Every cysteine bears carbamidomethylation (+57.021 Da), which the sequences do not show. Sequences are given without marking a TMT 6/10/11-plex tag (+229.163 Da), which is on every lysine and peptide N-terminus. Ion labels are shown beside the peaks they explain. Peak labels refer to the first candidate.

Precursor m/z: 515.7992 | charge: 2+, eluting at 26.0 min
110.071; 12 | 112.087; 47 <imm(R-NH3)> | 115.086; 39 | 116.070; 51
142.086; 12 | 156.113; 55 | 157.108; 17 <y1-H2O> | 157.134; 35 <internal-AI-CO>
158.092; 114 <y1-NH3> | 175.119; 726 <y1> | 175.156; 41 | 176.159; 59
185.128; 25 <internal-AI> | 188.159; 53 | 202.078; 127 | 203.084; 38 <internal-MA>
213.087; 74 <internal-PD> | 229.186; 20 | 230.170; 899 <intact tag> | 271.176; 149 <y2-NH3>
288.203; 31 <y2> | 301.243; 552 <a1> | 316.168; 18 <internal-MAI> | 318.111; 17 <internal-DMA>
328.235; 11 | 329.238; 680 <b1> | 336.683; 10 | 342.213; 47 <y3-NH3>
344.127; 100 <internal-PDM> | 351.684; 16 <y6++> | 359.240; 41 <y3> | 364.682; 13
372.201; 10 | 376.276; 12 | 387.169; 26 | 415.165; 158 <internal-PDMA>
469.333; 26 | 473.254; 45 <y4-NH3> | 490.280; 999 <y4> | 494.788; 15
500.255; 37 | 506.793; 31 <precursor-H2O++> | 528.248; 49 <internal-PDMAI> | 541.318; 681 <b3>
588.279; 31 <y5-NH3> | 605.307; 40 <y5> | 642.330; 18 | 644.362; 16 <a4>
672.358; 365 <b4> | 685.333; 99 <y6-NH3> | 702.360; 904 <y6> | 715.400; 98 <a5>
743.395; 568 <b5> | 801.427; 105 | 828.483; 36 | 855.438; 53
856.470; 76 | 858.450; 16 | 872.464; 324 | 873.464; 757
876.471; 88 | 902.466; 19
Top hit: VPDMAIR - very high
Mass error: -0.5 ppm; Intensity explained: 78%; Bonds covered: 6 of 6; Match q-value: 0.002

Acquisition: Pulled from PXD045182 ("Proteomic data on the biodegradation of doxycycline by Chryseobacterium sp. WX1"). Organism: Chryseobacterium sp. P567. Digestion: trypsin. Instrument and fragmentation method: Orbitrap Exploris 480, HCD.